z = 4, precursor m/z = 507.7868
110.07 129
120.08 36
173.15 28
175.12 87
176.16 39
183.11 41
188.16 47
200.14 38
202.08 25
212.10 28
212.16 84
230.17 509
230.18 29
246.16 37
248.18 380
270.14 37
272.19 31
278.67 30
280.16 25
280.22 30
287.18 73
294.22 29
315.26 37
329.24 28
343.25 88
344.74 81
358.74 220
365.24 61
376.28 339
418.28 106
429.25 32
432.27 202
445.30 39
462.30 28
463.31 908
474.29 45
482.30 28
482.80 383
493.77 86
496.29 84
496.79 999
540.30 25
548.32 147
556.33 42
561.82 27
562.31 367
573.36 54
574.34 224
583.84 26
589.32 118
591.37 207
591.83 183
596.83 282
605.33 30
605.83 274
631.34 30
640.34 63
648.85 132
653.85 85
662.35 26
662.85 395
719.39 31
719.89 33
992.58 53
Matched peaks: b(4)(2+) (496.79), y(2) (463.31), whole tag (230.17), b(7)(2+) (662.85), b(5)(2+) (562.31), y(1) (376.28), b(6)-H2O(2+) (596.83), b(6)(2+) (605.83), y(3)-NH3 (574.34), b(2)(2+) (358.74), y(3) (591.37), b(3)(2+) (432.27), b(7)-H2O(2+) (653.85), y(3)-H2O(2+) (287.18), y(3)-H2O (573.36), b(4) (992.58), y(2)-H2O (445.30), immonium F (120.08), b(8)(2+) 13C (719.89), b(8)(2+) (719.39), b(1)(2+) (294.22), internal SN (202.08)
Ranking:
1) (tmt)-K(tmt)EFEMSNLQSK(tmt) [high]
Modified residues: a TMT 6/10/11-plex tag on the N-terminus, a TMT 6/10/11-plex tag on K1 and a TMT 6/10/11-plex tag on K11
Elemental formula: C81[13C]12H153N18[15N]3O26S
Calculated monoisotopic mass: 2027.1330 Da
Mass error: -7.3 ppm
Explained intensity: 64%
Backbone bonds with an ion: 10 of 10
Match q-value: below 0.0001
Measured neutral mass: 2027.118 Da
Stretches of unproven order: none

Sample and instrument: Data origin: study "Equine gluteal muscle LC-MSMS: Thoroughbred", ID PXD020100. Organism(s): Equus caballus. Sample conditions: strain: Thoroughbred; material: gluteus medius muscle; mixed groups: 5 RER-susceptible and 5 control horses in one TMT11 multiplex. The protease used was trypsin. MS/MS acquired on Q Exactive HF.